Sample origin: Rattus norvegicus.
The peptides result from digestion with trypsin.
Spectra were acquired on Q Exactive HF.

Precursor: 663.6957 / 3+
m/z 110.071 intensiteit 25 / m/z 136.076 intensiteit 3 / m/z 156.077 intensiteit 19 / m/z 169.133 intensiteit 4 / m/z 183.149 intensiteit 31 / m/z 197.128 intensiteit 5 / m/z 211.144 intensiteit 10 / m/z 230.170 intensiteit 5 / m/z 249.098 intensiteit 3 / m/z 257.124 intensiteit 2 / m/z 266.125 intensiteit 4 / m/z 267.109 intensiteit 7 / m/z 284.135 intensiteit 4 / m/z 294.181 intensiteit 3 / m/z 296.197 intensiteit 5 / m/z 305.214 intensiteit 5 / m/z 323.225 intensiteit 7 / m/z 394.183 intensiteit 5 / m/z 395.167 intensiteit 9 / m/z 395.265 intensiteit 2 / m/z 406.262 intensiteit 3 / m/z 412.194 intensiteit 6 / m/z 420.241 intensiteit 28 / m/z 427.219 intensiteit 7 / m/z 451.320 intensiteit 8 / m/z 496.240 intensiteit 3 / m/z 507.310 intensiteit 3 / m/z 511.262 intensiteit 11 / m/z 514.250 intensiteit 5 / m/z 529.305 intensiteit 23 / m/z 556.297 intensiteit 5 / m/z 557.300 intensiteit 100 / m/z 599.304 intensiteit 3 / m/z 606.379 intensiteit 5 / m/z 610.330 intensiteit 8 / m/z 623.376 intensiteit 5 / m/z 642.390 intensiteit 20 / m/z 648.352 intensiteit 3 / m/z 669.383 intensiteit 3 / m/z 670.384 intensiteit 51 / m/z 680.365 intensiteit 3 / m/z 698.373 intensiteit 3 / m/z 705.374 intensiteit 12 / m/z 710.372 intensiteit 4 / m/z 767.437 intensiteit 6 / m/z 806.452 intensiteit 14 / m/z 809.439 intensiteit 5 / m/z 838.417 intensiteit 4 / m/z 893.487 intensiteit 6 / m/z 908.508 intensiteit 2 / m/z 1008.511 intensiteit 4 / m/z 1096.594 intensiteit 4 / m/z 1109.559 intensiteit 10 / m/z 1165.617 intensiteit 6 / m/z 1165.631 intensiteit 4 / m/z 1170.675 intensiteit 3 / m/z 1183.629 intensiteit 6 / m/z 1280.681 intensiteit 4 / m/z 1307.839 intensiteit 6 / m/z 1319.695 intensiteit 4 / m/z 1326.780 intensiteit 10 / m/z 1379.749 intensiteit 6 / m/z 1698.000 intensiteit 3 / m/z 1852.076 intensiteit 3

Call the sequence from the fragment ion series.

With m/z 663.6957 and charge 3+, the precursor has a neutral mass of 1988.065 Da.

Reading the y ions from the C-terminus, with water plus a proton (19.018) as the start:
y1 156.077: +137.059 = H
y2 284.135: +128.058 = Q
y3 412.194: +128.059 = Q
y4 511.262: +99.068 = V
y5 610.330: +99.068 = V
y7 806.452: +196.122 = maybe P + V; order not shown
y8 893.487: +87.035 = S
y9 1008.511: +115.024 = D
y10 1109.559: +101.048 = T
y12 1319.695: +210.136 = maybe L/I + P; order not shown
Remainder from the last y ion to MH+: 669.38 = a gap (residues unknown)

b ladder, read from the N-terminal end, beginning with a proton (1.007):
b1 420.241: +419.234 = D with the terminal +304.21
b2 557.300: +137.059 = H
b3 670.384: +113.084 = L/I
b4 767.437: +97.053 = P
b(n) 1096.594: +329.157 = a gap (residues unknown)
b(n) 1183.629: +87.035 = S
b(n) 1280.681: +97.052 = P
b(n) 1379.749: +99.068 = V

The complement of y 1109.559 lies 113.08 from b 767.437: L/I

The peptide that matches is [TMTpro]-DHIPITDSPVVVQQH, with a calculated mass of 1988.065 Da. Telling L from I takes more than these masses.

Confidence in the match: confident, 99%
Fragment matches: y1 at 156.077, y2 at 284.135, y3 at 412.194, y4 at 511.262, y5 at 610.330, y7 at 806.452, y8 at 893.487, y9 at 1008.511, y10 at 1109.559, y12 at 1319.695, b1 at 420.241, b2 at 557.300, b3 at 670.384, b4 at 767.437, b7 at 1096.594, b8 at 1183.629, b9 at 1280.681, b10 at 1379.749, y2-H2O at 266.125, y2-NH3 at 267.109, y3-H2O at 394.183, y3-NH3 at 395.167, b8-H2O at 1165.617, b14-H2O 2+ at 908.508, a2 at 529.305, a3 at 642.390, internal PV-CO at 169.133, internal IP-CO at 183.149, internal PV at 197.128, internal IP at 211.144, internal QQ at 257.124, internal PVV at 296.197, internal PVVV at 395.265, internal PITD at 427.219, internal PITDS at 514.250, imm(H) at 110.071, cleaved tag at 305.214